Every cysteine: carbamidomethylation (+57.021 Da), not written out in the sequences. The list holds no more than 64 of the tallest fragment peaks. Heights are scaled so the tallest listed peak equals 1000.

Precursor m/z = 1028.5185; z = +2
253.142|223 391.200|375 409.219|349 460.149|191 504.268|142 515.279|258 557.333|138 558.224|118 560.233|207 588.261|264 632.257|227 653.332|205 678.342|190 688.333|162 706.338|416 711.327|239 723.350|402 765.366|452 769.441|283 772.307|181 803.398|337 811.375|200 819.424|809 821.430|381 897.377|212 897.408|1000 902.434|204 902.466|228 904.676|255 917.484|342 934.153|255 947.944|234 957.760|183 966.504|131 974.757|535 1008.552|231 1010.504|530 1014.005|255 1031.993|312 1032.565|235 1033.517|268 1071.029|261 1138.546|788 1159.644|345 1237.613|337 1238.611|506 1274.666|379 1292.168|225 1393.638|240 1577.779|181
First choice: NYISEVIVQLSSNEASFR
Assignment confidence: 90%
Also possible: none found
Molecular formula: C90H142N24O31; Theoretical neutral mass: 2055.0273 Da; Mass error: -2.4 ppm; Explained intensity: 40%; Backbone bonds with an ion: 8 of 17; Protein: Protein EXPORTIN 1A (XPO1, Q9SMV6); Location: 95-112
Fragment assignments:
  409.219 y(3)
  723.350 y(6)
  897.408 y(8)
  1010.504 y(9)
  1138.546 y(10)
  1237.613 y(11)
  391.200 b(3)
  706.338 b(6)
  819.424 b(7)
  1159.644 b(10)
  688.333 b(6)-H2O
  678.342 a(6)
  1238.611 y(11) M+1

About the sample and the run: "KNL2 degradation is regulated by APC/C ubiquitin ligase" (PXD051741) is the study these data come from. Sampled organism(s): Arabidopsis thaliana. Sample conditions: extract: IgG bead affinity purification, in-gel tryptic digest. The enzyme used for digestion was trypsin. Instrument used: maXis.